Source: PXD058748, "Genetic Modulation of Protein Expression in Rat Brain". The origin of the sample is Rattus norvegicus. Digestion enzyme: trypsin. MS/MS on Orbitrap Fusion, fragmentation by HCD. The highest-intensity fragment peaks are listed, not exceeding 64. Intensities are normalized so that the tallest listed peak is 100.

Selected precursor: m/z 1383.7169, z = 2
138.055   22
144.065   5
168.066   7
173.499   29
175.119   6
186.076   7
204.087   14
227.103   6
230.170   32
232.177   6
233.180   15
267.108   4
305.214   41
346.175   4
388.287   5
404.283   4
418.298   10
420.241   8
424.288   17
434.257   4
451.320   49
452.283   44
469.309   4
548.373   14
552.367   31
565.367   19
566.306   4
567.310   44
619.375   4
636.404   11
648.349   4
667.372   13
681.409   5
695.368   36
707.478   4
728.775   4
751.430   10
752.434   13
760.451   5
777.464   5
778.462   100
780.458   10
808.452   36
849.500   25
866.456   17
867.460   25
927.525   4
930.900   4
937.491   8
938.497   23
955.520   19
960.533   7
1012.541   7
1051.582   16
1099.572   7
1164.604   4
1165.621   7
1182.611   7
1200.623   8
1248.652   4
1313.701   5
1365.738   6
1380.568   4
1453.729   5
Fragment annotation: 451.320 -> y1 +K[TMTpro], 552.367 -> y2 +T, 681.409 -> y3 +E, 778.462 -> y4 +P, 849.500 -> y5 +A, 1453.729 -> y10, 452.283 -> b1 +[TMTpro]-F, 567.310 -> b2 +D, 695.368 -> b3 +Q, 808.452 -> b4 +L, 955.520 -> b5 +F, 1012.541 -> b6 +G, 1099.572 -> b7 +S, 1200.623 -> b8 +T, 1313.701 -> b9 +I, 760.451 -> y4-H2O, 960.533 -> y6-NH3, 938.497 -> b5-NH3, 1182.611 -> b8-H2O, 424.288 -> a1, 667.372 -> a3, 780.458 -> a4, 927.525 -> a5, 227.103 -> internal PE, 305.214 -> cleaved tag
Candidate: [TMTpro]-FDQLFGSTITSC[Carbamidomethyl]QQAPETK[TMTpro] (very strong)
Modified residues: a TMTpro tag on the N-terminus, carbamidomethylation on C12 and a TMTpro tag on K19 | Monoisotopic mass: 2765.4191 Da | Mass error: +0.0 ppm | Cleavages seen: 14 of 18 | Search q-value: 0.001 | From protein: Teneurin transmembrane protein 4 (Tenm4, A0ABK0LJN5) | Neutral mass: 2765.419 Da